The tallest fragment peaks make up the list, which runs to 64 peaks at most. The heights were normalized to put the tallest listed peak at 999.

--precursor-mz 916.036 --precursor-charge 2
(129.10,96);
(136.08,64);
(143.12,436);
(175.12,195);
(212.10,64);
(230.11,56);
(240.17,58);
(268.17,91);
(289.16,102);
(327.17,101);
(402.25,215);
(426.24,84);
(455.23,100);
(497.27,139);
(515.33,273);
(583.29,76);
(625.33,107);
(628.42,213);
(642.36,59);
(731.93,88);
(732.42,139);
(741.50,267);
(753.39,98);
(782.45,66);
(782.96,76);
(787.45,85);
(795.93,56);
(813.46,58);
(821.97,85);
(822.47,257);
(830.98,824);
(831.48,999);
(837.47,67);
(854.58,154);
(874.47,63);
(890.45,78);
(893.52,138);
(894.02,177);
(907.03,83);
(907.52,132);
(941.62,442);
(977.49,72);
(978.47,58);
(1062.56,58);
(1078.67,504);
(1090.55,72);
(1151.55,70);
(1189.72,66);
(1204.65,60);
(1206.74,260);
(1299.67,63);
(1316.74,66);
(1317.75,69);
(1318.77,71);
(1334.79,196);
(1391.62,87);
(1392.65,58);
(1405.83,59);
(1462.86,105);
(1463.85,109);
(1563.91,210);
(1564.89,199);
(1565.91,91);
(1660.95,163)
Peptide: (cam)-LPTGAQQHSILLLLNR - 80%
Measured neutral mass: 1830.057 Da
Annotation: 175.12 [y1]; 289.16 [y2]; 402.25 [y3]; 515.33 [y4]; 628.42 [y5]; 741.50 [y6]; 854.58 [y7]; 941.62 [y8]; 1078.67 [y9]; 1206.74 [y10]; 1334.79 [y11]; 1405.83 [y12]; 1462.86 [y13]; 731.93 [y13^2+]; 1563.91 [y14]; 782.45 [y14^2+]; 1660.95 [y15]; 830.98 [y15^2+]; 268.17 [b2]; 426.24 [b4]; 497.27 [b5]; 625.33 [b6]; 753.39 [b7]; 890.45 [b8]; 977.49 [b9]; 1316.74 [b12]; 1189.72 [y10-NH3]; 1317.75 [y11-NH3]; 821.97 [y15-H2O^2+]; 822.47 [y15-NH3^2+]; 143.12 [a1]; 240.17 [a2]; 907.03 [p-H2O^2+]; 907.52 [p-NH3^2+]; 212.10 [int TGA-H2O]; 230.11 [int TGA]; 327.17 [int PTGA]; 455.23 [int PTGAQ]; 583.29 [int PTGAQQ]; 732.42 [y13^2+ iso1]; 782.96 [y14^2+ iso1]; 831.48 [y15^2+ iso1]; 1463.85 [y13 iso1]

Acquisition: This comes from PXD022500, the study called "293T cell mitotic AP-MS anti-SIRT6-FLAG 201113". Material from Homo sapiens was analysed. Experimental condition: strain: HEK293T; material: cells; treatment: paclitaxel (mitotic arrest); time: mitosis; medium: DMEM with 10% fetal bovine serum; extract: anti-FLAG immunoprecipitation, in-gel digest. Digestion enzyme: trypsin. Tandem mass spectra were obtained on Q Exactive HF by means of HCD fragmentation.